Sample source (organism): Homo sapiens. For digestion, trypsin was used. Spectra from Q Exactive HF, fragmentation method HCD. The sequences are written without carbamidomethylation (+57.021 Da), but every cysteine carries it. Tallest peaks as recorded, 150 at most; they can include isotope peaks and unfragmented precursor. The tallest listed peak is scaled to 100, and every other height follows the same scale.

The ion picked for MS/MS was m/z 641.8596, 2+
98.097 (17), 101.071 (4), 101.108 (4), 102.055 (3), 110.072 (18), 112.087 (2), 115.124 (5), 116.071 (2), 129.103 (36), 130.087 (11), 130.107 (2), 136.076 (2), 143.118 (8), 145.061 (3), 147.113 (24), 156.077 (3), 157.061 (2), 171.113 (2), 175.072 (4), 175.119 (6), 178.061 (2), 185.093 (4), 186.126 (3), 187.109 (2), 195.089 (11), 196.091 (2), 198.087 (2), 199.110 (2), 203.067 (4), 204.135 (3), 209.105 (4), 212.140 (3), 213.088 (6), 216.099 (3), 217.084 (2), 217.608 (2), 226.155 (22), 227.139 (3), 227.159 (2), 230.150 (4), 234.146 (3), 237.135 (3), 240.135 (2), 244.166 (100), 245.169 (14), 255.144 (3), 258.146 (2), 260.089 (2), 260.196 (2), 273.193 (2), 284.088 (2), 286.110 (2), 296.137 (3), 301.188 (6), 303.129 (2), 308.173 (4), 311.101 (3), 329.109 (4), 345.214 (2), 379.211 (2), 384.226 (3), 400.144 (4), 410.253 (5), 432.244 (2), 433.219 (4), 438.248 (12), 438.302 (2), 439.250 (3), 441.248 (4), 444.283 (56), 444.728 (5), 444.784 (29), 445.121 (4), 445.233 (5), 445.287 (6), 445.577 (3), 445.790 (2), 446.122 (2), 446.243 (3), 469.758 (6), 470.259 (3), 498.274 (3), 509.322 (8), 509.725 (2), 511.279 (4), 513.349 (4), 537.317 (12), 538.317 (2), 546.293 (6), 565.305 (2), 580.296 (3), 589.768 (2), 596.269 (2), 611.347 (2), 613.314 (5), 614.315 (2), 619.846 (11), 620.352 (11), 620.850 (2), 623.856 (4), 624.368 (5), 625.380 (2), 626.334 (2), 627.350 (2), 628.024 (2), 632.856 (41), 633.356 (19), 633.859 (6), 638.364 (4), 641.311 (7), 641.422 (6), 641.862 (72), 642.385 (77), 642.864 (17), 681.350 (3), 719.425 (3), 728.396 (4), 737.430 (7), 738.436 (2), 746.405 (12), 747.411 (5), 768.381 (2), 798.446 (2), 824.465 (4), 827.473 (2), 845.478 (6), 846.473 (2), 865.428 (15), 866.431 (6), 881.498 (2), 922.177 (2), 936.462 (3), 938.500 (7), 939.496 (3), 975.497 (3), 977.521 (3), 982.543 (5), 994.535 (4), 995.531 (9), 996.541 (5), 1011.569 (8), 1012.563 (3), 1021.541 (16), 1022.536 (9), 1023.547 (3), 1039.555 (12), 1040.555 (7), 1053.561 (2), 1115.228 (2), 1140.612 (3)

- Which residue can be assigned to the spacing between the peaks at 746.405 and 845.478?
  Gap 99.073: valine (V), residue mass 99.068.

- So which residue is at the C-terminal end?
  Lysine, i.e. K.

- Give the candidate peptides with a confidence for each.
  K[Methyl]SAHVTVSGGTPK
P(correct): 0.90

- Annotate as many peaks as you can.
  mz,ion
147.113,y1
244.166,y2
345.214,y3
546.293,y6
746.405,y8
845.478,y9
982.543,y10
1053.561,y11
1140.612,y12
230.150,b2
301.188,b3
438.248,b4
537.317,b5
638.364,b6
737.430,b7
824.465,b8
881.498,b9
441.248,b9++
938.500,b10
469.758,b10++
1039.555,b11
129.103,y1-H2O
130.087,y1-NH3
226.155,y2-H2O
227.139,y2-NH3
384.226,y4-H2O
627.350,y7-H2O
728.396,y8-H2O
827.473,y9-H2O
212.140,b2-H2O
719.425,b7-H2O
432.244,b9-H2O++
1021.541,b11-H2O
511.279,b11-H2O++
115.124,a1
273.193,a3
410.253,a4
509.322,a5
632.856,p-H2O++
641.862,p++
145.061,int(SG)
171.113,int(TP-CO)
187.109,int(VS)
198.087,int(GGT-H2O)
199.110,int(TP)
209.105,int(AH)
216.099,int(GGT)
237.135,int(HV)
296.137,int(SAH)
303.129,int(SGGT)
308.173,int(AHV)
101.108,immonium K
110.072,immonium H
130.107,y1-H2O isotope
227.159,y2-H2O isotope
245.169,y2 isotope
439.250,b4 isotope
470.259,b10++ isotope
538.317,b5 isotope
633.356,p-H2O++ isotope
633.859,p-H2O++ 2nd isotope
738.436,b7 isotope
747.411,y8 isotope
939.496,b10 isotope
1022.536,b11-H2O isotope
1023.547,b11-H2O 2nd isotope
1040.555,b11 isotope

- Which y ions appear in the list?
  y1, y2, y3, y6, y8, y9, y10, y11 and y12.